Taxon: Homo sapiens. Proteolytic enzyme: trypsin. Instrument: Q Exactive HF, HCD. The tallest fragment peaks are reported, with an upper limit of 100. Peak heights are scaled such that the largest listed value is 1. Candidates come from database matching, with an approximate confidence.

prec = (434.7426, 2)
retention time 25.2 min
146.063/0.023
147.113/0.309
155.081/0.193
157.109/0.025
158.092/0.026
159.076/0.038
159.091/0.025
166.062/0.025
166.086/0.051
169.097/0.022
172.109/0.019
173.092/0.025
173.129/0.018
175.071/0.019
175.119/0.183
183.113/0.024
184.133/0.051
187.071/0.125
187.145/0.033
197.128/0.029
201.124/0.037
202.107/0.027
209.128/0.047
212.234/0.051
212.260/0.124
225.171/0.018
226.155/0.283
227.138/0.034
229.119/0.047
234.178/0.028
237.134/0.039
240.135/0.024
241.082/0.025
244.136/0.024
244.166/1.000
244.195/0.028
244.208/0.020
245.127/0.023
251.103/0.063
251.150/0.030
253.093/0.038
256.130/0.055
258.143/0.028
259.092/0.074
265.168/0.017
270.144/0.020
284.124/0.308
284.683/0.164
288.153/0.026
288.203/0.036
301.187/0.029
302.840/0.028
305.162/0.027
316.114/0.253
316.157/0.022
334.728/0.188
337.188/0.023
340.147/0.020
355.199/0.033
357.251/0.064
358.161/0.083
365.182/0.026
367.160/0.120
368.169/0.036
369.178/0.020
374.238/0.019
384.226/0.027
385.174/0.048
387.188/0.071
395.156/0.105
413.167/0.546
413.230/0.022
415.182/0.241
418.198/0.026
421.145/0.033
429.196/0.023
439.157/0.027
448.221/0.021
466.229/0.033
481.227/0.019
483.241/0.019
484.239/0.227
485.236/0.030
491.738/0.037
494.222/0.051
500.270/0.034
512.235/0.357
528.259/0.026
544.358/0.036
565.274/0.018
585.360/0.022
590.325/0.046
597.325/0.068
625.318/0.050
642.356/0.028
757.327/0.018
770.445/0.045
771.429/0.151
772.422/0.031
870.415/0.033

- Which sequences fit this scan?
    PGEEVIPK [0.99]

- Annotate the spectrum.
  244.17 y2 | 413.17 b4 | 512.24 b5 | 147.11 y1 | 284.12 b3 | 226.16 y2-H2O | 316.11 internal-GEE | 415.18 internal-GEEV | 484.24 a5 | 155.08 b2 | 771.43 y7 | 187.07 internal-GE | 395.16 b4-H2O | 358.16 internal-EEV | 259.09 internal-EE | 597.33 a6 | 357.25 y3 | 256.13 a3 | 494.22 b5-H2O | 625.32 b6 | 385.17 a4 | 229.12 internal-EV | 159.08 internal-GE-CO | 201.12 internal-EV-CO | 227.14 y2-NH3 | 241.08 internal-EE-H2O | 585.36 y5

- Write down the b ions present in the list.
  b2, b3, b4, b5 and b6.

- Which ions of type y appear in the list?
  y1, y2, y3, y5 and y7.

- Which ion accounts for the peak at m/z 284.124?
  The peak at m/z 284.124 is the ion b3, which here means the first 3 residues (PGE), charge 1+.